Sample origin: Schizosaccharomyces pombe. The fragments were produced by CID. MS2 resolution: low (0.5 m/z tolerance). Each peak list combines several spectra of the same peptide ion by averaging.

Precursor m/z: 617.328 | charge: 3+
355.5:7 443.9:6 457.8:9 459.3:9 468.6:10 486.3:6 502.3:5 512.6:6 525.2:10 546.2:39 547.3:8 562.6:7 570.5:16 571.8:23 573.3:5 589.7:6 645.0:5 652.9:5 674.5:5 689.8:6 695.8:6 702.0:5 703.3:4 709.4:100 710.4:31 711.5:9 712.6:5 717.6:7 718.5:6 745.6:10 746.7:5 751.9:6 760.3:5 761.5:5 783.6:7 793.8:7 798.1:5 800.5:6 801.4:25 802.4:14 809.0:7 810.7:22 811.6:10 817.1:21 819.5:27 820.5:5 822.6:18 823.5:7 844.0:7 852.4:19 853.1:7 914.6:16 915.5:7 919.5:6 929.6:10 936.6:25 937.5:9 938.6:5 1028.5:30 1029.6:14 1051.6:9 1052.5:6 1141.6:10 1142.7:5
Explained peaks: 457.8 is b8(2+) | 459.3 is y4 | 468.6 is y8(2+) | 486.3 is b5 | 525.2 is y9(2+) | 546.2 is y5 | 547.3 is y5 M+1 | 652.9 is b11(2+) | 709.4 is y6 | 710.4 is y6 M+1 | 801.4 is b7 | 802.4 is b7 M+1 | 817.1 is b14(2+) | 819.5 is y14(2+) | 822.6 is y7 | 823.5 is y7 M+1 | 852.4 is b15(2+) | 914.6 is b8 | 915.5 is b8 M+1 | 919.5 is y8-NH3 | 936.6 is y8 | 937.5 is y8 M+1 | 1028.5 is b9 | 1029.6 is b9 M+1 | 1141.6 is b10 | 1142.7 is b10 M+1
Suggested sequence: VLDSAEWLNLYSQLAK
Match probability: 99%
Other contenders: none found
Mods: none | Cleavages seen: 10 of 15 | Protein's organism: Schizosaccharomyces pombe